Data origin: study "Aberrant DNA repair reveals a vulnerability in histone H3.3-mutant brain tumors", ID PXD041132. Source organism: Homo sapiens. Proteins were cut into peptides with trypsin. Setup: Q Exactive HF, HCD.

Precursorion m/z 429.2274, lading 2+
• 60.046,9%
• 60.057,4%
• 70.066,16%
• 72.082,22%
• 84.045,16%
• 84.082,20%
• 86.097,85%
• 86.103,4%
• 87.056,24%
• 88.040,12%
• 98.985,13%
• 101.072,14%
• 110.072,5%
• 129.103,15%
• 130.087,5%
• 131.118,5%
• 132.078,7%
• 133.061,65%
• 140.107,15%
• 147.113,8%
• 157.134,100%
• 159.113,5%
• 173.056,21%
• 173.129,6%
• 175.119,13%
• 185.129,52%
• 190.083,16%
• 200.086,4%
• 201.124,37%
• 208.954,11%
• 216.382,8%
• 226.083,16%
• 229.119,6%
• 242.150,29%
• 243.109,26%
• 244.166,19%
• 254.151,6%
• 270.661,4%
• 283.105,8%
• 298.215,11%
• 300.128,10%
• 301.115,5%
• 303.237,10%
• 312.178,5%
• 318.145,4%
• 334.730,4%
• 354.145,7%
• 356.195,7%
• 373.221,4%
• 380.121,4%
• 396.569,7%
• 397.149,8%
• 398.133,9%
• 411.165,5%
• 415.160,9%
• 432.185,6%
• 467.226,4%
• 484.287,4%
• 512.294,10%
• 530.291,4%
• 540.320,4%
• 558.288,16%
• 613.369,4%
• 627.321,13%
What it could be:
1) AILQNQGN, 0.99
Mass error: -0.0 ppm; Intensity explained: 54%; Bonds covered: 6 of 7; Neutral mass: 856.440 Da; Stretches of unproven order: A1-I2
Assigned peaks:
84.045	Q-17 immonium
86.097	L/I immonium
87.056	N immonium
101.072	Q immonium
133.061	y_1
157.134	a_2
173.056	y_2-17
185.129	b_2
190.083	y_2
242.150	internal LQ
243.109	internal QN
298.215	b_3
301.115	y_3-17
318.145	y_3
356.195	internal LQN
415.160	y_4-17
432.185	y_4
540.320	b_5